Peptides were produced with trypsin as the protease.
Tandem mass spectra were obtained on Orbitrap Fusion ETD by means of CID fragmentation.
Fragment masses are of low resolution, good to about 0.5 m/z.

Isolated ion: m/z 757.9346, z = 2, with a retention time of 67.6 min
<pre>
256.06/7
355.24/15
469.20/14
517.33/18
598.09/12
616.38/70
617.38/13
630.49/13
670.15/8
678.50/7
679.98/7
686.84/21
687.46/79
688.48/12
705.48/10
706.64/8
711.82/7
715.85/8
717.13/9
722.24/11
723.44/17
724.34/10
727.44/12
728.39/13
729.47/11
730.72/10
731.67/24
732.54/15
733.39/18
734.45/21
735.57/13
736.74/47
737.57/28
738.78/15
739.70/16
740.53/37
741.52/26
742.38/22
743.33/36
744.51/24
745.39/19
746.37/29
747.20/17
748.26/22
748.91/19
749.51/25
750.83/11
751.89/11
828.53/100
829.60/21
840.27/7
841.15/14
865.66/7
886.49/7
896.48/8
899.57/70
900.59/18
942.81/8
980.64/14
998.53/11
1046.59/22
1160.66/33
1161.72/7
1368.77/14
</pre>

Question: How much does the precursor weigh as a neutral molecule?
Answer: 1513.855 Da, calculated as (m/z − 1.00728) × 2.

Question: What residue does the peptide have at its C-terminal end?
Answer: Lysine (K)

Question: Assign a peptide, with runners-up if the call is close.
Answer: (carb)-VIVNFAPTIQEIK
Confidence: high, 90%

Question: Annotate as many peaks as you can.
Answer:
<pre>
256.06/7 [b2]
355.24/15 [b3]
469.20/14 [b4]
517.33/18 [y4]
598.09/12 [unknown]
616.38/70 [b5]
617.38/13 [b5 M+1]
630.49/13 [y5]
670.15/8 [unknown]
678.50/7 [unknown]
679.98/7 [unknown]
686.84/21 [y12²⁺]
687.46/79 [b6]
688.48/12 [b6 M+1]
705.48/10 [unknown]
706.64/8 [unknown]
711.82/7 [unknown]
715.85/8 [unknown]
717.13/9 [unknown]
722.24/11 [unknown]
723.44/17 [unknown]
724.34/10 [unknown]
727.44/12 [unknown]
728.39/13 [unknown]
729.47/11 [unknown]
730.72/10 [unknown]
731.67/24 [unknown]
732.54/15 [unknown]
733.39/18 [unknown]
734.45/21 [unknown]
735.57/13 [unknown]
736.74/47 [unknown]
737.57/28 [unknown]
738.78/15 [unknown]
739.70/16 [unknown]
740.53/37 [unknown]
741.52/26 [unknown]
742.38/22 [unknown]
743.33/36 [unknown]
744.51/24 [unknown]
745.39/19 [unknown]
746.37/29 [unknown]
747.20/17 [unknown]
748.26/22 [unknown]
748.91/19 [prec-H2O²⁺]
749.51/25 [unknown]
750.83/11 [unknown]
751.89/11 [unknown]
828.53/100 [y7]
829.60/21 [y7 M+1]
840.27/7 [unknown]
841.15/14 [unknown]
865.66/7 [unknown]
886.49/7 [unknown]
896.48/8 [unknown]
899.57/70 [y8]
900.59/18 [y8 M+1]
942.81/8 [unknown]
980.64/14 [b9-H2O]
998.53/11 [b9]
1046.59/22 [y9]
1160.66/33 [y10]
1161.72/7 [y10 M+1]
1368.77/14 [b12]
</pre>

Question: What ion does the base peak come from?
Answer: The peak at m/z 828.53 is assigned to y7, which represents the last 7 residues (PTIQEIK), charge 1+.

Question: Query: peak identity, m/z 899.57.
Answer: Peak m/z 899.57 -> y8: the last 8 residues (APTIQEIK), charge 1+.

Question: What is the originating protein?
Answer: Neuronal growth regulator 1 (Negr1, Q80Z24), residues 213 to 225.